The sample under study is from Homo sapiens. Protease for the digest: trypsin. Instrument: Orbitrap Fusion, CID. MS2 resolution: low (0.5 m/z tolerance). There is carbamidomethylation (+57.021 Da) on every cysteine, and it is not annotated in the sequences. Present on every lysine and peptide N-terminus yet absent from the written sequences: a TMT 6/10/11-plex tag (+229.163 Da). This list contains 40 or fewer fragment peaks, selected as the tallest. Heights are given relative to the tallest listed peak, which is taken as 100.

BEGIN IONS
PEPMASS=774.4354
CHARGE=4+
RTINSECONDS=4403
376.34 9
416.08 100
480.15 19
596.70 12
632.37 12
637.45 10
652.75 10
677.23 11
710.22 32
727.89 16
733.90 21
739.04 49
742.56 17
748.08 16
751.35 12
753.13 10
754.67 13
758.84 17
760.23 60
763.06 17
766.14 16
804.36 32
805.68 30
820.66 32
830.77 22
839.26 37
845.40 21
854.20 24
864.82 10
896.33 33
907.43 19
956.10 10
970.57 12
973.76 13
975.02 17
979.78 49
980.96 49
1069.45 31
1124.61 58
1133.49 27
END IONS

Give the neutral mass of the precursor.
Take the m/z, subtract 1.00728, multiply what remains by 4, and you get 3093.712 Da.

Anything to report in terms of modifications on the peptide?
Nope.

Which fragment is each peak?
376.34 y1+ +K, 596.70 y6++, 1069.45 y15++, 1133.49 y16++ +Q, 416.08 b3++ +KQD, 480.15 b4++ +Q, 907.43 b18+++, 652.75 b7++ or y7++, 710.22 b8++ or y8++, 839.26 y11++ or b11++, 896.33 b12++ or y12++

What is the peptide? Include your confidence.
KQDQPTFDNSGNILSKEEK - high, 99%

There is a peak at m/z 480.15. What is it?
m/z 480.15 = b4++; the first 4 residues (KQDQ), charge 2+.

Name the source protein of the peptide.
Nesprin-2 (SYNE2, Q8WXH0), residues 677 to 695.